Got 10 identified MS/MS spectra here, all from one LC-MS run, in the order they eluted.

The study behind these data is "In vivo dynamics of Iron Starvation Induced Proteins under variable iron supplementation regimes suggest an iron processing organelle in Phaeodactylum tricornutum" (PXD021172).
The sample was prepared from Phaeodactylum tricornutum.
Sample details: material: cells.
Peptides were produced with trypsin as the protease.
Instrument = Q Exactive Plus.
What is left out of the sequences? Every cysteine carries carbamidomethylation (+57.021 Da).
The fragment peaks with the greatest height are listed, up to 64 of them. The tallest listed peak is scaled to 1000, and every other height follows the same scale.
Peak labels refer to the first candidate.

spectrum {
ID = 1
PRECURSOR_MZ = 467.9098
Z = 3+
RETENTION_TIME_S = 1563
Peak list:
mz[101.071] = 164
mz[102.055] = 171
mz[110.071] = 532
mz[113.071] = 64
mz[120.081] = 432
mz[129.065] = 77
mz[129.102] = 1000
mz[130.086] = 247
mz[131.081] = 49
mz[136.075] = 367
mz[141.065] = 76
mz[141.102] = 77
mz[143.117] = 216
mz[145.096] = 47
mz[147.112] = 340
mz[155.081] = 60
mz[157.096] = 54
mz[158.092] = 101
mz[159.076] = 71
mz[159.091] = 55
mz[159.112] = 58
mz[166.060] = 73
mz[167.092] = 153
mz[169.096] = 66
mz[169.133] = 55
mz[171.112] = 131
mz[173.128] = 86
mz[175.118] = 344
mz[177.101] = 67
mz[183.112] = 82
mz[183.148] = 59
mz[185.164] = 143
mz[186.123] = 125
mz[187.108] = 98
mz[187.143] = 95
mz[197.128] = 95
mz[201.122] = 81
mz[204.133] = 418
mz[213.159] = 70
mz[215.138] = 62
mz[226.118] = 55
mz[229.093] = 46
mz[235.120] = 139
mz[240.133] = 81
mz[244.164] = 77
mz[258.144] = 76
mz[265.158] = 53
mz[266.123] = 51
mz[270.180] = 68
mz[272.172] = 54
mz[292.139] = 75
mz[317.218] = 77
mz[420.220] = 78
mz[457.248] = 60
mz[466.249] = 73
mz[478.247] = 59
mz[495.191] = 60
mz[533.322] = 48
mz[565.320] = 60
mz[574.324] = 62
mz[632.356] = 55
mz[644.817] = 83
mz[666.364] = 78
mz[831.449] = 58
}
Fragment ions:
ion	m/z
y1-H2O	129.102
immonium H	110.071
immonium F	120.081
y2	204.133
y1	147.112
y1-NH3	130.086
a2	143.117
immonium Q	101.071
b2	171.112
y2-H2O	186.123
y2-NH3	187.108
y12++	644.817
y4-NH3++	201.122
y3	317.218
a3	258.144
y8++	466.249
y8-H2O++	457.248
y3++	159.112
Likeliest peptide: LGDGQHQTFTIGK, probability 99%
Cleavages seen: 6 of 12

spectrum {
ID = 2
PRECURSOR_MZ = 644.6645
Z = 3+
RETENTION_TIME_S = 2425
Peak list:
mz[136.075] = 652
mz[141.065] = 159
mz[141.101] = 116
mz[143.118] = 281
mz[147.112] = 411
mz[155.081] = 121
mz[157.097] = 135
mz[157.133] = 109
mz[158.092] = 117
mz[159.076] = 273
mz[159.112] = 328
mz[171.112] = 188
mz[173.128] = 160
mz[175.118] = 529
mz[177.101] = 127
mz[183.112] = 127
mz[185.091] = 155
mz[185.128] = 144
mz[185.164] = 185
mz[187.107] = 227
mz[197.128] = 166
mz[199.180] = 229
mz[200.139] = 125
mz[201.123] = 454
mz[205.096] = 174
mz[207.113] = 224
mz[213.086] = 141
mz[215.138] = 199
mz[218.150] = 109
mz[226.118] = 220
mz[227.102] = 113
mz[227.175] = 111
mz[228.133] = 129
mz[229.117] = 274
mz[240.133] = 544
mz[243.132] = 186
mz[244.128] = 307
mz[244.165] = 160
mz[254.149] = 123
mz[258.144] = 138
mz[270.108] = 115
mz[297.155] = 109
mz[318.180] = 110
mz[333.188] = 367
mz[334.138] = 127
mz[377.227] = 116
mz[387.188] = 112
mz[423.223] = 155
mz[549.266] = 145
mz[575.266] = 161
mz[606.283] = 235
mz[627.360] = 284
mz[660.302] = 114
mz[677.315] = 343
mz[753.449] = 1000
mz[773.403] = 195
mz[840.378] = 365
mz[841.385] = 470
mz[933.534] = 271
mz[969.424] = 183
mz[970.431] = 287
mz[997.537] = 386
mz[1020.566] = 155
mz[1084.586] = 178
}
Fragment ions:
ion	m/z
y7	753.449
b3-H2O	240.133
y2-NH3	201.123
y1	147.112
y9	997.537
b2	159.076
y9-CH4SO	933.534
y14++	773.403
b2-H2O	141.065
y10-CH4SO	1020.566
internal PPVE	423.223
b3	258.144
internal FAD	334.138
y2-H2O	200.139
y7++	377.227
b4	387.188
y2	218.150
Likeliest peptide: ASVEFADKSPM[Oxidation]PPVELAK, probability 90%
Cleavages seen: 7 of 17
Likely interfering peptide: FGLEYASADGTR/2 at m/z 643.80, with y1 175.118, b2 205.096, b3 318.180, y3 333.188, y6 606.283, y7 677.315, y8 840.378, y9 969.424

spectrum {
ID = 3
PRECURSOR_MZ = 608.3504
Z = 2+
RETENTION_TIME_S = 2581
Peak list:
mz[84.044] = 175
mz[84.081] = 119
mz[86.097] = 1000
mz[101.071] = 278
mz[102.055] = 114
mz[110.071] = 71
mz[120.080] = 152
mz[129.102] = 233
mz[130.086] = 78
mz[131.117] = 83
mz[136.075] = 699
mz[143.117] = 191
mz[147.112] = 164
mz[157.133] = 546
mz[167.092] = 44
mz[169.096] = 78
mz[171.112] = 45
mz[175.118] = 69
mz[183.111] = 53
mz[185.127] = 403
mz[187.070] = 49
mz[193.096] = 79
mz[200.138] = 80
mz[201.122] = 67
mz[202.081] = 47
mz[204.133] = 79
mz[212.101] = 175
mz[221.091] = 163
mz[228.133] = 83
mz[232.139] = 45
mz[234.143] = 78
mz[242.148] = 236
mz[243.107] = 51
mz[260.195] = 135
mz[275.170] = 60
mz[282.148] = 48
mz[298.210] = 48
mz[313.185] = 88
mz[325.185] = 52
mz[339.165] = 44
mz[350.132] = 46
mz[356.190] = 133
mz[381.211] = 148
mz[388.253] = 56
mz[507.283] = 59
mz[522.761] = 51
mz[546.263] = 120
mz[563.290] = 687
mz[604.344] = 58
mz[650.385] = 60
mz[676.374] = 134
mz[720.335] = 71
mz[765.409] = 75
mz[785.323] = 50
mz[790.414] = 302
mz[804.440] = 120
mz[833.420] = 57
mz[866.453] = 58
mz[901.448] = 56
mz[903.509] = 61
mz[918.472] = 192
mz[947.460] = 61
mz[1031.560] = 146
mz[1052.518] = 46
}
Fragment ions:
ion	m/z
immonium L/I	86.097
a2	157.133
b2	185.127
immonium Q	101.071
internal LAG	242.148
y1-H2O	129.102
immonium E-H2O	84.044
y1	147.112
y10	1031.560
y8	804.440
immonium K-NH3	84.081
immonium E	102.055
b3	313.185
y2	204.133
y1-NH3	130.086
y9	903.509
y3	275.170
y10-H2O++	507.283
y4	388.253
Likeliest peptide: ALQVSSIELAGK, probability 99%
Cleavages seen: 7 of 11

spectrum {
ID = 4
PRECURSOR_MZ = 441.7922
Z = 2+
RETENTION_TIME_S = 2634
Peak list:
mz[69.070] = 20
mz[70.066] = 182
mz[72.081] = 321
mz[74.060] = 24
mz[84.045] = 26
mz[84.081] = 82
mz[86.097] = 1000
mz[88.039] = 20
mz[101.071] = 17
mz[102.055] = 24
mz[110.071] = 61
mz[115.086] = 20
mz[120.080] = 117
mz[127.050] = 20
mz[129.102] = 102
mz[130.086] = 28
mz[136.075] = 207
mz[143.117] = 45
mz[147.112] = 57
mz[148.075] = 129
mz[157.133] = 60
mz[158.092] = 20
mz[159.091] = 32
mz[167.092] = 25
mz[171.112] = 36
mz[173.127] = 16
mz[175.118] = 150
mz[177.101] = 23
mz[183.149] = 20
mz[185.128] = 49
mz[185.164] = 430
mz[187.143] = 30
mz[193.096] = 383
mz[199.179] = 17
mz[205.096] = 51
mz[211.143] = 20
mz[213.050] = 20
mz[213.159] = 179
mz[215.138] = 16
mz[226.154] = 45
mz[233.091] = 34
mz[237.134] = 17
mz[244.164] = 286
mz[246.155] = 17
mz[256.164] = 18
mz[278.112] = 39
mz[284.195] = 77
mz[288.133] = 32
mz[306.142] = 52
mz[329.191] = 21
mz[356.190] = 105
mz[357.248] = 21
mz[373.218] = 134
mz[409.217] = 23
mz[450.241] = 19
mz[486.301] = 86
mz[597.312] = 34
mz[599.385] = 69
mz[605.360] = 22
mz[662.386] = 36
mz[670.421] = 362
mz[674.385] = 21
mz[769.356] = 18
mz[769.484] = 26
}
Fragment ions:
ion	m/z
immonium L/I	86.097
a2	185.164
y6	670.421
immonium V	72.081
immonium P	70.066
b2	213.159
y1	175.118
y3	373.218
y3-NH3	356.190
y4	486.301
b3	284.195
y5	599.385
internal AL-CO	157.133
internal AL	185.128
internal VA-CO	143.117
internal VA	171.112
y7	769.484
immonium T	74.060
internal LP	211.143
y1-NH3	158.092
internal LP-CO	183.149
Likeliest peptide: LVALLPTR, probability 99%
Cleavages seen: 6 of 7

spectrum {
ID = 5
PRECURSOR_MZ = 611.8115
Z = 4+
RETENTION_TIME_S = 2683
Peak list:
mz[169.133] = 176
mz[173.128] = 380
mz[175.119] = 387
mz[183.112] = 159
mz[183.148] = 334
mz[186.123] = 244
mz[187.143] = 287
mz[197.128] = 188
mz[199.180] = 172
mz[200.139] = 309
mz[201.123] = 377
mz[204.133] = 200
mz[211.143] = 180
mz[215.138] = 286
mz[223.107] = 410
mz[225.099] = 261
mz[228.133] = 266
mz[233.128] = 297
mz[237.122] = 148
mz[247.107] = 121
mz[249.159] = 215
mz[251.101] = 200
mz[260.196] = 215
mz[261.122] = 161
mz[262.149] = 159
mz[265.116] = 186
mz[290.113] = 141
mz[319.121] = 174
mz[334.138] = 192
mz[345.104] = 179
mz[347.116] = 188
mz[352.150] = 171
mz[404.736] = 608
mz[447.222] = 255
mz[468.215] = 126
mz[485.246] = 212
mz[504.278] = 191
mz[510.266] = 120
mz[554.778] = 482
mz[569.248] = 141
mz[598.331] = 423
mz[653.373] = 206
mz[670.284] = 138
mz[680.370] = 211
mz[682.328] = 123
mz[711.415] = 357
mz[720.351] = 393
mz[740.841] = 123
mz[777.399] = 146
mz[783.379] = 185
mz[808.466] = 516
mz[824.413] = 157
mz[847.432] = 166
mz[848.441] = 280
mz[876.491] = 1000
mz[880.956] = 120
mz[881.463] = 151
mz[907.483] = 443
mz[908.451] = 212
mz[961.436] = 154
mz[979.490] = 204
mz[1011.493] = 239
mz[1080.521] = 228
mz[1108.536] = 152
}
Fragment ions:
ion	m/z
y6	720.351
y1	175.119
b2	225.099
y4	504.278
y2	262.149
b13-H2O++	740.841
Likeliest peptide: SHINTKDDTHYVSLISELESR, probability 90%
Cleavages seen: 5 of 20

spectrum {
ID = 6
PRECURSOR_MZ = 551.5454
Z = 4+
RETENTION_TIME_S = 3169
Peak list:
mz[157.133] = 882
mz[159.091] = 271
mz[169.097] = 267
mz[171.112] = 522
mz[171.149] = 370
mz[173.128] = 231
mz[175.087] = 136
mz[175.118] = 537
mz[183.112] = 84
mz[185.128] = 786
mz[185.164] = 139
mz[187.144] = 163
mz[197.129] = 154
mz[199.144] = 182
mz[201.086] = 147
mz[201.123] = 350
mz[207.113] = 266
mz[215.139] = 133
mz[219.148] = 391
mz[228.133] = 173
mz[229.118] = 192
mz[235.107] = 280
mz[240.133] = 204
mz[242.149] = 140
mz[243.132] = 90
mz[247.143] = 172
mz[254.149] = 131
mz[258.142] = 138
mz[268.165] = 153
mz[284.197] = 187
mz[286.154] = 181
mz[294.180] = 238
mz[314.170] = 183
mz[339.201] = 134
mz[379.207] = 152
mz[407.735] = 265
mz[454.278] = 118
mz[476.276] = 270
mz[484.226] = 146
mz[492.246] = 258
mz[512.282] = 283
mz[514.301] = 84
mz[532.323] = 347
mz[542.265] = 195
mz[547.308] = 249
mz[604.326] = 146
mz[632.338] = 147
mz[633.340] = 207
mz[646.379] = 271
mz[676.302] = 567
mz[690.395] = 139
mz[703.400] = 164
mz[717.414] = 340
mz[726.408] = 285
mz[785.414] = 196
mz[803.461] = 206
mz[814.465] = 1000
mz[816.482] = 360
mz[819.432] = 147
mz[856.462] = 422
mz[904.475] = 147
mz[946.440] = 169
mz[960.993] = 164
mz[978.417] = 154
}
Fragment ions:
ion	m/z
y8	814.465
a2	157.133
b2	185.128
y7	717.414
y6	646.379
y4	476.276
y8++	407.735
b10++	492.246
y5	547.308
b3	284.197
internal VAG	228.133
internal PAV	268.165
internal AVA	242.149
y2-H2O	258.142
internal PAVA	339.201
Likeliest peptide: LAVAGAFHTDFMKPAVASLEK, probability 90%
Cleavages seen: 8 of 20

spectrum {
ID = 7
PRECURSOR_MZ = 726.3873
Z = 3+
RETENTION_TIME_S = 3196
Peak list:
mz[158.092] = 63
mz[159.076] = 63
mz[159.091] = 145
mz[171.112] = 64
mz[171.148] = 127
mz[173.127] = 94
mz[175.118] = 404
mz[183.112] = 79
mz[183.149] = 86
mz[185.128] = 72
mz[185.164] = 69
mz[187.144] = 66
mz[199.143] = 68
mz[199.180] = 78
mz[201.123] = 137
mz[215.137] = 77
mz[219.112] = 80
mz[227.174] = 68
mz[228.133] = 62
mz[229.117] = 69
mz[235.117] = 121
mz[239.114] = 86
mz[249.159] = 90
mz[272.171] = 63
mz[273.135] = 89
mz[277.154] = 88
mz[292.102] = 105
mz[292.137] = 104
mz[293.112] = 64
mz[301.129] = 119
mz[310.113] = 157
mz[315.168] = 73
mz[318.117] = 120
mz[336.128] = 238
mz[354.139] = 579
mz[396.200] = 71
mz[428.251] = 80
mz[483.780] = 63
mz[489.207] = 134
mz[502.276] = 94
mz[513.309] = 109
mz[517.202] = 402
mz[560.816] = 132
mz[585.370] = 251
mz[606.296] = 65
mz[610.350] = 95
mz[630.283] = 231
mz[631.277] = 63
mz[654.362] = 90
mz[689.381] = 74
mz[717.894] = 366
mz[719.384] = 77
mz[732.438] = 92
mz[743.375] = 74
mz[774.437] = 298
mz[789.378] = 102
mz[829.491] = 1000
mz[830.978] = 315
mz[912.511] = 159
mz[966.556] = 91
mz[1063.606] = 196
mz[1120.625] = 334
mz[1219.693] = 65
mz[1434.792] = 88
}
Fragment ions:
ion	m/z
y7	829.491
b3	354.139
y1	175.118
b4	517.202
y14++	717.894
y10	1120.625
y16++	830.978
y15++	774.437
y5	585.370
b3-H2O	336.128
b5	630.283
y9	1063.606
y17++	912.511
a4	489.207
y10++	560.816
internal PH	235.117
internal HY	301.129
internal GPH	292.137
y11++	610.350
y6	732.438
y8	966.556
internal YL-CO	249.159
y18+++	654.362
internal HY-CO	273.135
y14	1434.792
internal YL	277.154
internal TH	239.114
internal LI-CO	199.180
internal TI	215.137
y13++	689.381
b6	743.375
internal GSAV	315.168
internal LI	227.174
internal TI-CO	187.144
y11	1219.693
internal IG	171.112
internal SA	159.076
y8++	483.780
y1-NH3	158.092
internal AVG	228.133
Likeliest peptide: DTHYLIGSAVGPHPFPTIVR, probability 99%
Cleavages seen: 14 of 19

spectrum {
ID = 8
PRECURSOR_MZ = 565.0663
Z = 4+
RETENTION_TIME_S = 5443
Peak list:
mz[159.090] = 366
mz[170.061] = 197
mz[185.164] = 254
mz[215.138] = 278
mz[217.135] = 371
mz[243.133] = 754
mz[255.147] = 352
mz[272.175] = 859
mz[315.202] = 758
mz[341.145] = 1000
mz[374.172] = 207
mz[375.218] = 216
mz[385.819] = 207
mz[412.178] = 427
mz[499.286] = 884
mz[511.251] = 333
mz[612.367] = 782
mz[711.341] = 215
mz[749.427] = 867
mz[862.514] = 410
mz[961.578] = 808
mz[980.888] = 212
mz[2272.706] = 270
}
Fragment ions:
ion	m/z
internal PAGD	341.145
y5	499.286
y7	749.427
a2	272.175
y9	961.578
y6	612.367
y3	315.202
internal LE	243.133
internal PAGDA	412.178
y8	862.514
immonium W	159.090
internal PAGDAV	511.251
internal LE-CO	215.138
y7++	375.218
b7	711.341
internal LEM	374.172
Likeliest peptide: WLPAGDAVLEMIVLHLPSPAK, probability 90%
Cleavages seen: 7 of 20

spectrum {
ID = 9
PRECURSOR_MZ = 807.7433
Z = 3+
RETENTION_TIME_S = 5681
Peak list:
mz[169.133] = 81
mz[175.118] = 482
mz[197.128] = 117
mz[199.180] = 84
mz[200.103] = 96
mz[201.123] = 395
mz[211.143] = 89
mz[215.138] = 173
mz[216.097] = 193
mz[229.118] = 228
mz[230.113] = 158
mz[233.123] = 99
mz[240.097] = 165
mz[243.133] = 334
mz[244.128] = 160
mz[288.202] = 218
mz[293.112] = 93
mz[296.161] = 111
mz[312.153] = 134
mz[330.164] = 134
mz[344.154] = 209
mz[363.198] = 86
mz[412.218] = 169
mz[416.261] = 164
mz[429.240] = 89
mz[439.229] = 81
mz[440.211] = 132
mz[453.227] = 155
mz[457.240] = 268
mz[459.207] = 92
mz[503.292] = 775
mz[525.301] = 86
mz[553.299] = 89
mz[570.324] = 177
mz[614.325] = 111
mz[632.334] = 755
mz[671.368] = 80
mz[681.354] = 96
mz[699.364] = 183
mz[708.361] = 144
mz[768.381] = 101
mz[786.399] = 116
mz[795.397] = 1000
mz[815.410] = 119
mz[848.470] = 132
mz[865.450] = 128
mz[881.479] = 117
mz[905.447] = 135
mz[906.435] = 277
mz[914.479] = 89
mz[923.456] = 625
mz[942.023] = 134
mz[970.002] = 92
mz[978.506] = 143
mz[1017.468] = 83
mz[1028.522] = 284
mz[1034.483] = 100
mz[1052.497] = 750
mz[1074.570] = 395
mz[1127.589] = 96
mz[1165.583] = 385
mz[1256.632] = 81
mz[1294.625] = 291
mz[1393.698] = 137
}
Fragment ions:
ion	m/z
y6	795.397
y4	503.292
y5	632.334
y8	1052.497
y7	923.456
y1	175.118
internal SL	201.123
y9	1165.583
internal LE	243.133
y10	1294.625
b10	1028.522
y7-NH3	906.435
b5	457.240
internal EV	229.118
y2	288.202
b4	344.154
b3	216.097
b7	699.364
b6	570.324
internal LE-CO	215.138
y3	416.261
y7-H2O++	453.227
y11	1393.698
y7-H2O	905.447
internal LES	330.164
internal LES-H2O	312.153
b5-NH3	440.211
b8	786.399
y5-H2O	614.325
b8-H2O	768.381
y8-H2O	1034.483
internal AQ	200.103
b7-H2O	681.354
b11	1127.589
internal YE	293.112
internal ESLE	459.207
b6-NH3	553.299
b12	1256.632
b5-H2O	439.229
a7	671.368
Likeliest peptide: SGAQLLESLEVELEQYESQLR, probability 99%
Cleavages seen: 17 of 20

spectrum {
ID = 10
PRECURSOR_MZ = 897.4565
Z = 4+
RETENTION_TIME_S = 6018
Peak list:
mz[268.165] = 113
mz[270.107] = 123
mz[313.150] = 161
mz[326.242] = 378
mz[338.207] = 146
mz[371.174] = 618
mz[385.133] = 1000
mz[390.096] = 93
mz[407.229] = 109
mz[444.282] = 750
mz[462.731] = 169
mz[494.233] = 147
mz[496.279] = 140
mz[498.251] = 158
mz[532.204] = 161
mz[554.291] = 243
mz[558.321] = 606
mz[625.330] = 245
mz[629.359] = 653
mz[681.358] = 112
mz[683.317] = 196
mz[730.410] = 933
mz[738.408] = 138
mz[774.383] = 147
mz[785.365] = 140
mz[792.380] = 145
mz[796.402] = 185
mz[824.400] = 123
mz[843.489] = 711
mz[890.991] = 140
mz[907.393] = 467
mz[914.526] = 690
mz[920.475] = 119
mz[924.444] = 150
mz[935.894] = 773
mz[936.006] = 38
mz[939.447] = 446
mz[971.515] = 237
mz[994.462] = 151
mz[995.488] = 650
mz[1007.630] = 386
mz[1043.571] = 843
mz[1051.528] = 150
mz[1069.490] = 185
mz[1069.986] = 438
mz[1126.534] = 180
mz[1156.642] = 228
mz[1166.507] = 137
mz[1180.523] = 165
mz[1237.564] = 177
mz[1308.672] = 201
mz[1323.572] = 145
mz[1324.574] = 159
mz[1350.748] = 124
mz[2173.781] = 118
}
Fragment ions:
ion	m/z
internal PGDD	385.133
y7	730.410
y10	1043.571
y4	444.282
y8	843.489
y9	914.526
y6	629.359
internal PIC	371.174
y5	558.321
b8	939.447
internal PGSALQ	554.291
y11	1156.642
internal NPT	313.150
b12 iso1	1324.574
b3-H2O	338.207
b12	1323.572
b7	792.380
y18++	890.991
b5-H2O	496.279
internal PGD	270.107
Likeliest peptide: ELLSAYDFPGDDIPICPGSALQAIEAITANPTVK, probability 90%
Cleavages seen: 12 of 33